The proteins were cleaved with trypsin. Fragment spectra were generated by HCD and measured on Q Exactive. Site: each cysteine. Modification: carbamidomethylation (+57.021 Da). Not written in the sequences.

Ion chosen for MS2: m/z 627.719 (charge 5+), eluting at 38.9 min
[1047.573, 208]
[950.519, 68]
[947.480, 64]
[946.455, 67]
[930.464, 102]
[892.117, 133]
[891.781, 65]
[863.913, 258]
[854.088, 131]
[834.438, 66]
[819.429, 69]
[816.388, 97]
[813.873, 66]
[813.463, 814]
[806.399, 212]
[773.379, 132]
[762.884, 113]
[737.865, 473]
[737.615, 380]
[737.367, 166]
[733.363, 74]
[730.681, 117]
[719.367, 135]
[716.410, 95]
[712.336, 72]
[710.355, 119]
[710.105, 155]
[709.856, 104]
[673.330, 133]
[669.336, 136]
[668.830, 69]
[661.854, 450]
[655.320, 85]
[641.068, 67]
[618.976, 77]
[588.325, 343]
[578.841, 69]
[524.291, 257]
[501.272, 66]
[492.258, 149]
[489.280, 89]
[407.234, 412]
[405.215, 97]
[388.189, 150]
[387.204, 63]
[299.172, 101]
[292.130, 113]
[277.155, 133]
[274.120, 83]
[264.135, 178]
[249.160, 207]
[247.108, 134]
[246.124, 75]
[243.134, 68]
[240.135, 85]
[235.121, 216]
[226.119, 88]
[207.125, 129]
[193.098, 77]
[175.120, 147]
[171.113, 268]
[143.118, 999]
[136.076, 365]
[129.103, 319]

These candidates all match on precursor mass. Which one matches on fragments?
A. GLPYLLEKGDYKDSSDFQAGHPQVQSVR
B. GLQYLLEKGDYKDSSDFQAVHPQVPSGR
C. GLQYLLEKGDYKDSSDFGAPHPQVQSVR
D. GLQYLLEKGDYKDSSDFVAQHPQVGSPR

C, which is GLQYLLEKGDYKDSSDFGAPHPQVQSVR.

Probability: 99%
Fragment annotation: a2 at 143.118; y7 at 813.463; y12++ at 661.854; y7++ at 407.234; Imm-Y at 136.076; y11++ at 588.325; b2 at 171.113; y16++ at 863.913; y9++ at 524.291; int. PH at 235.121; y15++ at 806.399; y9 at 1047.573; int. YL-CO at 249.160; int. QY-CO at 264.135; y1 at 175.120; y13++ at 719.367; y18+++ at 673.330; y24+++ M+1 at 892.117; int. YL at 277.155; y21+++ at 773.379; y23+++ at 854.088; int. PH-CO at 207.125; y13-H2O++ at 710.355; y20+++ at 730.681; int. QY at 292.130; y14++ at 762.884; b3 at 299.172; y22+++ at 816.388; int. LQY at 405.215; y6 at 716.410; y4 at 489.280; int. PQ at 226.119; y17+++ at 618.976; int. LE at 243.134; y8 at 950.519; y24+++ at 891.781